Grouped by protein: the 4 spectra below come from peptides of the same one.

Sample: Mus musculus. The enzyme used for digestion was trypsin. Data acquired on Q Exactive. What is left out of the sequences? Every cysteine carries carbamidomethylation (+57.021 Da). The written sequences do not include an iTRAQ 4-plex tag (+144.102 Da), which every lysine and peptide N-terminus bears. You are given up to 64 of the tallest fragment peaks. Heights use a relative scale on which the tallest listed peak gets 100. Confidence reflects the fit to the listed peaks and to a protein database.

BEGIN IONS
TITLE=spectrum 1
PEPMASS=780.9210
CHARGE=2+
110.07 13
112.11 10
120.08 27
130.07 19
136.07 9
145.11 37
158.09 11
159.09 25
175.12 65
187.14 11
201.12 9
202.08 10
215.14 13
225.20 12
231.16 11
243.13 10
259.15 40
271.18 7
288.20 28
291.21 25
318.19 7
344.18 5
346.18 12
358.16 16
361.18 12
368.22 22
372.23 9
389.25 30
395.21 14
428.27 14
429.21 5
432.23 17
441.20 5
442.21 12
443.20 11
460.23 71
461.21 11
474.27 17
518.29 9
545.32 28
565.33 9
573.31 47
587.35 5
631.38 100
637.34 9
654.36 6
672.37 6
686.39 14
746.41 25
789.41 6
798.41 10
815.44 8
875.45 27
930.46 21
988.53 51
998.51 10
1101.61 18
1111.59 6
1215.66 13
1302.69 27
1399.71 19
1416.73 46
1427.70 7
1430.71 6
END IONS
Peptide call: NSNILEDLETLR
Match probability: 0.99
Marked peaks:
ion	m/z
y1	175.12
y2	288.20
y3	389.25
y4	518.29
y5	631.38
y6	746.41
y7	875.45
y8	988.53
y9	1101.61
y10	1215.66
y11	1302.69
b1	259.15
b2	346.18
b3	460.23
b4	573.31
b5	686.39
b6	815.44
b7	930.46
y1-NH3	158.09
y2-NH3	271.18
y3-NH3	372.23
b3-H2O	442.21
b3-NH3	443.20
b6-NH3	798.41
a1	231.16
a2	318.19
a3	432.23
a4	545.32
int TL-CO	187.14
int SN	202.08
int TL	215.14
int LE	243.13
int LET	344.18
int LED	358.16
tag ion	145.11

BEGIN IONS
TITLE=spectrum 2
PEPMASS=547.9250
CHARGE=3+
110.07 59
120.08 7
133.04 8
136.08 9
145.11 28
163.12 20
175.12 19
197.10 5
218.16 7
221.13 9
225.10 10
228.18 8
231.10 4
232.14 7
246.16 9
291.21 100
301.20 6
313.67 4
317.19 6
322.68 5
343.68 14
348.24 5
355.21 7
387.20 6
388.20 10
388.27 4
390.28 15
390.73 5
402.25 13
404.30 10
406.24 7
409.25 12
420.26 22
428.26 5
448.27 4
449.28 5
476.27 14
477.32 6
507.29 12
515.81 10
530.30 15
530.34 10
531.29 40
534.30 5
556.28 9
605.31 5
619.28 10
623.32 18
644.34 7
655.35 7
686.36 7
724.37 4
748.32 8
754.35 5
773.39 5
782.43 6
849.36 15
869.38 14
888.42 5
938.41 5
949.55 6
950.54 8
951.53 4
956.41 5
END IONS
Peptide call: TFTEMDSHEEK
Match probability: 0.99
Marked peaks:
ion	m/z
y1	291.21
y2	420.26
y4	686.36
y4^2+	343.68
y5	773.39
y5^2+	387.20
y6	888.42
b1	246.16
b4	623.32
b5	754.35
b6	869.38
b7	956.41
y2-H2O	402.25
y3-H2O	531.29
b3-H2O	476.27
b4-H2O	605.31
b7-H2O	938.41
a1	218.16
int SH-CO	197.10
int SH	225.10
int TE	231.10
Imm-H	110.07
Imm-F	120.08
tag ion	145.11

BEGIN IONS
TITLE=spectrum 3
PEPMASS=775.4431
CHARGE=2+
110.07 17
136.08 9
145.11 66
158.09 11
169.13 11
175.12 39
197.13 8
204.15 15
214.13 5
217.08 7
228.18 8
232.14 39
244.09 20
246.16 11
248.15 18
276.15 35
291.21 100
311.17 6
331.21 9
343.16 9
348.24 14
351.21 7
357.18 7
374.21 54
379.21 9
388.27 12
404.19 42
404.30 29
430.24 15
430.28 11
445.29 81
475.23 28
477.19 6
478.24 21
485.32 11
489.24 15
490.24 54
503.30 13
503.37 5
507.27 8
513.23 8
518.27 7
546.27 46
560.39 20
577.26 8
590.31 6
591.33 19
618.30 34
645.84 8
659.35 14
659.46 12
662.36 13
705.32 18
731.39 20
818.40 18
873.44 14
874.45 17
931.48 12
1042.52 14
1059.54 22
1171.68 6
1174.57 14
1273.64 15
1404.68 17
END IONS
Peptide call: SFPVNSDVGVLK
Match probability: 0.98
Marked peaks:
ion	m/z
y1	291.21
y2	404.30
y3	503.37
y4	560.39
y5	659.46
y10	1171.68
b1	232.14
b2	379.21
a1	204.15
a2	351.21
tag ion	145.11

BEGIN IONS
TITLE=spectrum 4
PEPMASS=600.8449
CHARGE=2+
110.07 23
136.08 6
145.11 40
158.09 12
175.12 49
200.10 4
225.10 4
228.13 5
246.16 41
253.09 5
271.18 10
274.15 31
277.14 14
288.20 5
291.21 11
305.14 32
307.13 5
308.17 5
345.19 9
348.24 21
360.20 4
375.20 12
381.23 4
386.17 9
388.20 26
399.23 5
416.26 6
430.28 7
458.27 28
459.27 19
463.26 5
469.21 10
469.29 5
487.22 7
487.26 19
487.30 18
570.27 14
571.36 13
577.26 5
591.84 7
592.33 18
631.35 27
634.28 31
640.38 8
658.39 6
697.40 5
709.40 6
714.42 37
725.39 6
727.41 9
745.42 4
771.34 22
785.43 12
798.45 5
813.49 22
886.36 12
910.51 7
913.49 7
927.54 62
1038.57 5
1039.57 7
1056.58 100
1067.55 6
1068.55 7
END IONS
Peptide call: ENVNLAQIR
Match probability: 0.99
Marked peaks:
ion	m/z
y1	175.12
y2	288.20
y3	416.26
y4	487.30
y6	714.42
y7	813.49
y8	927.54
b1	274.15
b2	388.20
b3	487.26
b6	785.43
b7	913.49
y1-NH3	158.09
y2-NH3	271.18
y3-NH3	399.23
y4-H2O	469.29
y6-NH3	697.40
y8-NH3	910.51
a1	246.16
a2	360.20
a3	459.27
precursor-H2O^2+	591.84
precursor-NH3^2+	592.33
int AQ	200.10
int NL	228.13
tag ion	145.11

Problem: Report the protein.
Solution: Coatomer subunit delta (Arcn1, Q5XJY5).

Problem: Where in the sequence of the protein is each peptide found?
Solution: NSNILEDLETLR (73-84), ENVNLAQIR (123-131), TFTEMDSHEEK (132-142), SFPVNSDVGVLK (352-363).

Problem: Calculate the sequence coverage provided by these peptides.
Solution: 44 of 511 residues; coverage 9%.